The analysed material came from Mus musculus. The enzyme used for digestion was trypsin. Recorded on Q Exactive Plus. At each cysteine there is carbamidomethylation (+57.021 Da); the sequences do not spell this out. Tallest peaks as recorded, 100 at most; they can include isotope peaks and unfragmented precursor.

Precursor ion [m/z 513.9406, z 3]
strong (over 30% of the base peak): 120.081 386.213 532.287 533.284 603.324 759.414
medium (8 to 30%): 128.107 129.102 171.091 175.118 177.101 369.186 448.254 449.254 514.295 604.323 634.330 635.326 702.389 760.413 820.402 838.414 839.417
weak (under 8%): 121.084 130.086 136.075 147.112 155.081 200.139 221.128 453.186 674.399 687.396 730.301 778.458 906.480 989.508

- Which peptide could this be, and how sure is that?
  1. RIFDAVGFTFPNR (0.99)

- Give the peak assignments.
  120.081  imm(F)
603.324  b5
386.213  y3
532.287  b4
759.414  b7
634.330  y5
838.414  y7
604.323  b5 isotope
820.402  y7-H2O
175.118  y1
760.413  b7 isotope
369.186  y3-NH3
839.417  y7 isotope
702.389  b6
906.480  b8
674.399  a6
121.084  imm(F) isotope
989.508  b9-H2O

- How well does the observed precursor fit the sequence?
  With a calculated m/z of 513.9404, the error comes to +0.4 ppm.

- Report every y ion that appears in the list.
  y1, y3, y5 and y7.